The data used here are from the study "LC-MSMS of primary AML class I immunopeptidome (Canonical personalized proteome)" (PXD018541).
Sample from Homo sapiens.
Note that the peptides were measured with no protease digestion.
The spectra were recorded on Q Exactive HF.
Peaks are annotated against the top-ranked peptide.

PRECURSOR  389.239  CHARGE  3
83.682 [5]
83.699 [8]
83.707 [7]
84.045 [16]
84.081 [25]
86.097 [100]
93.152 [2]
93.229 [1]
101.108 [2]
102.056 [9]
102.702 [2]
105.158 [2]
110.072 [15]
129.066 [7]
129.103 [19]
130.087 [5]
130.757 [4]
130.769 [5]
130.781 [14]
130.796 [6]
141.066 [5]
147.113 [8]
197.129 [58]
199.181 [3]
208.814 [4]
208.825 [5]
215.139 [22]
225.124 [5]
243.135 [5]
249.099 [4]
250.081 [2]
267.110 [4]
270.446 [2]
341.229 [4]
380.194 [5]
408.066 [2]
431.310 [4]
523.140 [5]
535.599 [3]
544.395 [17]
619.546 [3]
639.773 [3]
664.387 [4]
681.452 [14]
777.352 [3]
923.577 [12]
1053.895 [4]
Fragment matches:
| m/z | ion |
|---|---|
| 147.113 | y1 +K |
| 431.310 | y3 +RK |
| 544.395 | y4 +I |
| 681.452 | y5 +H |
| 341.229 | y5^2+ |
| 923.577 | y7 +LE |
| 243.135 | b2 +EL |
| 129.103 | y1-H2O |
| 130.087 | y1-NH3 |
| 225.124 | b2-H2O |
| 102.056 | a1 |
| 215.139 | a2 |
| 249.099 | int(EH-H2O) |
| 267.110 | int(EH) |
| 380.194 | int(LEH) |
| 84.045 | immonium E-H2O |
| 84.081 | immonium K-NH3 |
| 86.097 | immonium L/I |
| 101.108 | immonium K |
| 110.072 | immonium H |
Suggested sequence: ELLEHIRKK
Confidence: 99%
Mods: none
Molecular formula: C52H92N16O14
Calculated monoisotopic mass: 1164.6979 Da
Intensity explained: 64%
Bonds covered: 5 of 8
Organism: Homo sapiens
Neutral mass: 1164.695 Da
Residues the ladder does not order: E1-L2, L3-E4, R7-K8